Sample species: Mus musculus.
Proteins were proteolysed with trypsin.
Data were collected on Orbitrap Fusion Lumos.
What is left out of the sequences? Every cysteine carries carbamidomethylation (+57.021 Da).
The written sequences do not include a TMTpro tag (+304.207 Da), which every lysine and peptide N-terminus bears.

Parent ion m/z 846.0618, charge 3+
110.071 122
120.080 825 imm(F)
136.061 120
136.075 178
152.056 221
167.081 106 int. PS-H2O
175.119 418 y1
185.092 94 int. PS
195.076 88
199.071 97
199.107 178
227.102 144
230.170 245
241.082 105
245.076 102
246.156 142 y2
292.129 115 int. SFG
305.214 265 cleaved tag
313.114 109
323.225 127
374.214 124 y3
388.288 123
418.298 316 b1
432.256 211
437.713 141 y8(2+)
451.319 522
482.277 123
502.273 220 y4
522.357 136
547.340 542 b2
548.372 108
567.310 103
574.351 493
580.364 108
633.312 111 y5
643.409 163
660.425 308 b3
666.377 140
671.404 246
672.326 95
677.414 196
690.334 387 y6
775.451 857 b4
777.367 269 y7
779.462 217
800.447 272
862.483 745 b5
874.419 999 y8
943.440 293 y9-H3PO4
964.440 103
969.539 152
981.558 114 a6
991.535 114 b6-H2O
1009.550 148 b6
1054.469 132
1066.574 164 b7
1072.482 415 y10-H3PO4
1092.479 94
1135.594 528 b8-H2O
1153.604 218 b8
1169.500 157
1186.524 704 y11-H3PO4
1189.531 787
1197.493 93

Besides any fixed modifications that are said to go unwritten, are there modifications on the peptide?
Yes. The peptide carries the following: phosphorylation on S12.

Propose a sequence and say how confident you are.
LELDSFGSVNES(+79.97)PSGMQQAR
Est. probability: 0.99

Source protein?
Telomere-associated protein RIF1 (Rif1, Q6PR54), residues 2098 to 2117.

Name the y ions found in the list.
y1, y2, y3, y4, y5, y6, y7 and y8.

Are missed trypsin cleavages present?
The peptide contains none.